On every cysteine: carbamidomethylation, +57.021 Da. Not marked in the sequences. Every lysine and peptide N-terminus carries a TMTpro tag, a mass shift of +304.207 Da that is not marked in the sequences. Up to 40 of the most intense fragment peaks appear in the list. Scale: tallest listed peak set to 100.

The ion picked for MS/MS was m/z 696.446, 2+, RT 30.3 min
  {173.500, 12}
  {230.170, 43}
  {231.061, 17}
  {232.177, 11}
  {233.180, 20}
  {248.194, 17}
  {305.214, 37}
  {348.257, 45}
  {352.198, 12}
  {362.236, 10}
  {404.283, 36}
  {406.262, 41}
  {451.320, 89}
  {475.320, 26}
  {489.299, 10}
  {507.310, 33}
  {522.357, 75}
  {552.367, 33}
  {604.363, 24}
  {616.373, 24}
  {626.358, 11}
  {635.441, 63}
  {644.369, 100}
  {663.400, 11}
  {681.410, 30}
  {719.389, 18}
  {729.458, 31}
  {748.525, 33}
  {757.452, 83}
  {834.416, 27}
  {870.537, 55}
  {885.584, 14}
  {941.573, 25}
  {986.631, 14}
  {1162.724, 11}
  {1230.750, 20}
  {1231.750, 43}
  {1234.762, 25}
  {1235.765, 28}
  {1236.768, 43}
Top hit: TTHLLAK [0.80] or TTHLIAK [0.15]
Neutral mass: 1390.877 Da
Marked peaks under the best match:
tag ion: 305.214
int THL: 352.198
b1: 406.262
y1: 451.320
b2-H2O: 489.299
b2: 507.310
y2: 522.357
a3: 616.373
b3-H2O: 626.358
y3: 635.441
b3: 644.369
a4: 729.458
y4: 748.525
b4: 757.452
b5: 870.537
y5: 885.584
b6: 941.573
y6: 986.631

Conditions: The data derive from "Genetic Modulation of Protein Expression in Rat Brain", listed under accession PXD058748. Organism(s): Rattus norvegicus. Conditions of this sample: material: whole brain. The protease here was trypsin. These are HCD spectra acquired on Orbitrap Fusion.